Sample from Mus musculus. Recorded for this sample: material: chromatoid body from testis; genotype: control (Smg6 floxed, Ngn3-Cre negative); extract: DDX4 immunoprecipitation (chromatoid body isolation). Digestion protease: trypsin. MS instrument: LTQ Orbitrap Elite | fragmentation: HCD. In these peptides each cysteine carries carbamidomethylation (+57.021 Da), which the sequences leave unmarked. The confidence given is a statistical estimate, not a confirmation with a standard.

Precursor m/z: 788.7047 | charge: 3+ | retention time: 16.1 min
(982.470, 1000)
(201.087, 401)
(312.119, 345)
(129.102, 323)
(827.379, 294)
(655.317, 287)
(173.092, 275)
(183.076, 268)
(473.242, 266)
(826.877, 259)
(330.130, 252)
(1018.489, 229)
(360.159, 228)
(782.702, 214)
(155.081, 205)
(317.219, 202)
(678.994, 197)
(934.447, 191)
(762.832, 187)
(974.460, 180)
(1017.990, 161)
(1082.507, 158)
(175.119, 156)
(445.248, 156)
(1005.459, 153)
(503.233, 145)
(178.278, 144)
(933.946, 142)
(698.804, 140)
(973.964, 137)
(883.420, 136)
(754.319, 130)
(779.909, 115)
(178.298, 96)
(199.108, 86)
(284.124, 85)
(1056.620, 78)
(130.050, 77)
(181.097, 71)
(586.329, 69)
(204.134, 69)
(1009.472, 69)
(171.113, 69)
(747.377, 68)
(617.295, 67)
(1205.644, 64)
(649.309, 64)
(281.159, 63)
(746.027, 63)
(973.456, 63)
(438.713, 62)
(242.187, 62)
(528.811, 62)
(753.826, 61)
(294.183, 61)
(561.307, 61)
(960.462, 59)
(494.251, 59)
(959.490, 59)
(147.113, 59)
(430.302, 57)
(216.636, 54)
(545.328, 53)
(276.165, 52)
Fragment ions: 175.119 -> y1, 276.165 -> y2, 216.636 -> y3++, 561.307 -> y4, 281.159 -> y4++, 747.377 -> y6, 438.713 -> y7++, 1005.459 -> y8, 503.233 -> y8++, 698.804 -> y11++, 762.832 -> y12++, 826.877 -> y13++, 883.420 -> y14++, 933.946 -> y15++, 982.470 -> y16++, 1017.990 -> y17++, 678.994 -> y17+++, 1082.507 -> y18++, 201.087 -> b2, 330.130 -> b3, 753.826 -> y12-H2O++, 754.319 -> y12-NH3++, 973.456 -> y16-H2O++, 973.964 -> y16-NH3++, 1009.472 -> y17-NH3++, 183.076 -> b2-H2O, 312.119 -> b3-H2O, 173.092 -> a2, 782.702 -> precursor-H2O+++, 171.113 -> internal-PT-CO, 181.097 -> internal-PT-H2O, 199.108 -> internal-PT, 242.187 -> internal-LK, 827.379 -> y13++ isotope, 934.447 -> y15++ isotope, 974.460 -> y16-NH3++ isotope, 1018.489 -> y17++ isotope
Ranking: {"EAEAPTLKQFEDEEGEERTR": 0.99}
Modified residues: none
Chemical formula: C98H154N28O40
Monoisotopic mass: 2363.0877 Da
Error: +1.9 ppm
Intensity explained: 68%
Cleavages seen: 15 of 19
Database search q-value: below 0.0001
Organism: Mus musculus
Measured neutral mass: 2363.092 Da
Stretches of unproven order: E1-A2, F10-D12, G15-E16